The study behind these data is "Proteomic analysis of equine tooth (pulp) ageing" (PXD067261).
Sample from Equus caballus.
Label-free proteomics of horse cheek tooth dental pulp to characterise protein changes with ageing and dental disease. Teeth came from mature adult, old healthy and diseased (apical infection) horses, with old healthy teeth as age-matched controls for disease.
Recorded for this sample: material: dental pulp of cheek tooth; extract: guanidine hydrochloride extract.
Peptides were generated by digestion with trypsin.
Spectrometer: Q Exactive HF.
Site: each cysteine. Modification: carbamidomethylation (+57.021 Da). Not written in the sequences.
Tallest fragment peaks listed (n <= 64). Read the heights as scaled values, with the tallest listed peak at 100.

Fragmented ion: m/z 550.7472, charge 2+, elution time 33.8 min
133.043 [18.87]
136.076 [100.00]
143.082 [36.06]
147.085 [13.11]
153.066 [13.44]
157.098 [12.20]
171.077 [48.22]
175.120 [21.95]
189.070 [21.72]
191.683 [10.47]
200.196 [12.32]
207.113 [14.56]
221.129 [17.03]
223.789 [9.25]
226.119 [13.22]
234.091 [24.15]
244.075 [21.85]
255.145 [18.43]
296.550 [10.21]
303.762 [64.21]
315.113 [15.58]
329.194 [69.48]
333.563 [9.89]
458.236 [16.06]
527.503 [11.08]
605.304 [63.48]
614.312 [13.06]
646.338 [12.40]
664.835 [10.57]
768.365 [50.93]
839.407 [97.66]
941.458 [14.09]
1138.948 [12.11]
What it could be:
- CTAYFEGPR (prob. 0.99)
Chemical formula: C48H69N13O15S | Calculated mass: 1099.4757 Da | Intensity explained: 58% | Bonds covered: 6 of 8 | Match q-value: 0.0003 | Protein match: Prolow-density lipoprotein receptor-related protein 1 (LRP1, F6PMY4) | Residues: 4347-4355 | Measured neutral mass: 1099.480 Da | Order not shown by the fragments: C1-T2, G7-P8
Assignments: [(136.08, "immonium Y"), (839.41, "y7"), (329.19, "y3"), (605.30, "y5"), (768.37, "y6"), (234.09, "a2"), (175.12, "y1"), (244.08, "b2-H2O"), (133.04, "a1"), (255.15, "y2-NH3"), (458.24, "y4"), (315.11, "b3-H2O")]